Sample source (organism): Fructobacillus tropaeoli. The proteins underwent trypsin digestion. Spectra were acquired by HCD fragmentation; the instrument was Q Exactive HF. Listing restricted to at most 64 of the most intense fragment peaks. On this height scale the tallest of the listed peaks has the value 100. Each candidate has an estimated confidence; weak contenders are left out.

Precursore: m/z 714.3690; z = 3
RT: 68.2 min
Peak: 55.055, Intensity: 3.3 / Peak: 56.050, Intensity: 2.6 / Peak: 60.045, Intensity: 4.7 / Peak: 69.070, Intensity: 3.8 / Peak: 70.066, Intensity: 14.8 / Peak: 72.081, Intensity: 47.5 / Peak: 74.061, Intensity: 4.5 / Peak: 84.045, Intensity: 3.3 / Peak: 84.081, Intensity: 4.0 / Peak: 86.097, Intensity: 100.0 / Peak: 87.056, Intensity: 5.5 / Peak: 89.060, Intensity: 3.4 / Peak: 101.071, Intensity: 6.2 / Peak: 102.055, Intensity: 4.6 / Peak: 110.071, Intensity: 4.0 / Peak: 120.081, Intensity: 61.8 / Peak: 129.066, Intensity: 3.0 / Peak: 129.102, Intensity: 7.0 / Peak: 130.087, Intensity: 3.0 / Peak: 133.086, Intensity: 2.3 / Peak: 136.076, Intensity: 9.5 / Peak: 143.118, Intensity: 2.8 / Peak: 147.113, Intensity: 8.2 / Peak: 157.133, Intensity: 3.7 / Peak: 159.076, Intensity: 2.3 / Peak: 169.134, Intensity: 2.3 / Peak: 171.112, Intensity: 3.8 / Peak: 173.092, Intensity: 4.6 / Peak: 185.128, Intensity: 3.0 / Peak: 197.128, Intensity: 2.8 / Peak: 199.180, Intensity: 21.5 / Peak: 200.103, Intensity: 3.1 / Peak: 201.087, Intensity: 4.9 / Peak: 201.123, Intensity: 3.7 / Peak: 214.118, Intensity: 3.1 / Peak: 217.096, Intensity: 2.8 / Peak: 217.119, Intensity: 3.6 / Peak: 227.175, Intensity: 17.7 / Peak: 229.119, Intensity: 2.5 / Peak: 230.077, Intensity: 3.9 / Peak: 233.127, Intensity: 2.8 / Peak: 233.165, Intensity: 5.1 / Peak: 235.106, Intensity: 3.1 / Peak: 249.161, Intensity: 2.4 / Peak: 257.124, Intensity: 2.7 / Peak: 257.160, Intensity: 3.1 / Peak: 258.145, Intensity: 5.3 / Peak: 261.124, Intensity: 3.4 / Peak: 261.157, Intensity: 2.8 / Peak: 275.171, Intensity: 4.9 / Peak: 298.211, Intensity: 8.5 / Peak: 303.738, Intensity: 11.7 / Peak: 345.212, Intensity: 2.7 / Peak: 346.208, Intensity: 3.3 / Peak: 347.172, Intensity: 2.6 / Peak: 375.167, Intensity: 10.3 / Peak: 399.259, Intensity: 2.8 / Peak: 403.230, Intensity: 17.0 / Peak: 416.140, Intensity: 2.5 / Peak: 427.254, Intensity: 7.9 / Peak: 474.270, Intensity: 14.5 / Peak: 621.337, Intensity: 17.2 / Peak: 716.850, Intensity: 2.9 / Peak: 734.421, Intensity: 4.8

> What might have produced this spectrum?
ILAEPYNVSDFSAIFAGAQK - 0.99

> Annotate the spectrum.
60.045 -> immonium S | 70.066 -> immonium P | 72.081 -> immonium V | 74.061 -> y1++ | 84.045 -> immonium E-H2O | 84.081 -> immonium K-NH3 | 86.097 -> immonium L/I | 87.056 -> immonium N | 101.071 -> immonium Q | 102.055 -> immonium E | 120.081 -> immonium F | 129.066 -> internal AG | 129.102 -> y1-H2O | 130.087 -> y1-NH3 | 136.076 -> immonium Y | 147.113 -> y1 | 157.133 -> internal LA-CO | 159.076 -> internal SA | 173.092 -> internal AE-CO | 185.128 -> internal LA | 199.180 -> a2 | 200.103 -> internal AQ | 201.087 -> internal AE | 214.118 -> internal NV | 217.096 -> internal FS-H2O | 227.175 -> b2 | 233.127 -> internal PY-CO | 233.165 -> internal IF-CO | 235.106 -> internal FS | 257.124 -> internal GAQ | 257.160 -> y2-H2O | 258.145 -> y2-NH3 | 261.124 -> internal PY | 261.157 -> internal IF | 275.171 -> y2 | 298.211 -> b3 | 346.208 -> y3 | 347.172 -> internal FAGA | 375.167 -> internal PYN | 399.259 -> a4 | 403.230 -> y4 | 427.254 -> b4 | 474.270 -> y5 | 621.337 -> y6 | 734.421 -> y7